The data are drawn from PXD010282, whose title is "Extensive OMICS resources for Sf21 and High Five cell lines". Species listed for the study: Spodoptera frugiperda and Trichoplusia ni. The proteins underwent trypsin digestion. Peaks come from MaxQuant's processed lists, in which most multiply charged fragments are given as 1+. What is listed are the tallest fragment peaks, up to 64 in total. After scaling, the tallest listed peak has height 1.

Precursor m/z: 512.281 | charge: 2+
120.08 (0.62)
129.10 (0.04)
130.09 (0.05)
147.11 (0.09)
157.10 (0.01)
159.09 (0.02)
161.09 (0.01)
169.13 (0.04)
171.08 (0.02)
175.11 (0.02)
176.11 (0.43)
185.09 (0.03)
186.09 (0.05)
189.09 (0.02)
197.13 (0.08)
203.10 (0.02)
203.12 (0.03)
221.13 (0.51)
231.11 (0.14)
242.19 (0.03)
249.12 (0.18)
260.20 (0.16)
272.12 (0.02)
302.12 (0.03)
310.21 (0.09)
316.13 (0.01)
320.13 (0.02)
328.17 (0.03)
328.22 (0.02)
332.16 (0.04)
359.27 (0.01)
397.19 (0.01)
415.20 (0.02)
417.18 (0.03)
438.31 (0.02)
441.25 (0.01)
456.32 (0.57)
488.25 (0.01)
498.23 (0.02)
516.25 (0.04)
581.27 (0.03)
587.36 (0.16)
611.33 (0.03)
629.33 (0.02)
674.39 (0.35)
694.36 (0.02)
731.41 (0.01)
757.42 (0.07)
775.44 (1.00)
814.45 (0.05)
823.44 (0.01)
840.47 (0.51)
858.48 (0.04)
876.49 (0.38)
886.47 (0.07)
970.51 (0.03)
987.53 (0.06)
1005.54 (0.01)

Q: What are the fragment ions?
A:
147.11 y1
260.20 y2
359.27 y3
456.32 y4
587.36 y5
674.39 y6
775.44 y7
876.49 y8
249.12 b2
129.10 y1-H2O
130.09 y1-NH3
242.19 y2-H2O
438.31 y4-H2O
757.42 y7-H2O
858.48 y8-H2O
231.11 b2-H2O
332.16 b3-H2O
221.13 a2
161.09 int. TS-CO
169.13 int. PV-CO
171.08 int. TS-H2O
175.11 int. TT-CO
185.09 int. TT-H2O
189.09 int. TS
197.13 int. PV
203.10 int. TT
302.12 int. TSM-H2O
310.21 int. PVL
316.13 int. SMP
320.13 int. TSM
328.17 int. MPV
415.20 int. SMPV
417.18 int. TSMP
441.25 int. MPVL
120.08 imm(F)

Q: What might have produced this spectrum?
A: FTTSMPVLK
Certainty: very high, 99%

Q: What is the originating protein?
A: Ecdysteroid-regulated 16 kDa protein-like (LOC113503728, A0A7E5WMM5, Trichoplusia ni), residues 106 to 114.

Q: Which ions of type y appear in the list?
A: y1, y2, y3, y4, y5, y6, y7 and y8.

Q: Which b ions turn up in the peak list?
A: b2.

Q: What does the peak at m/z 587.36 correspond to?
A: m/z 587.36, ion y5, the last 5 residues (MPVLK), charge 1+.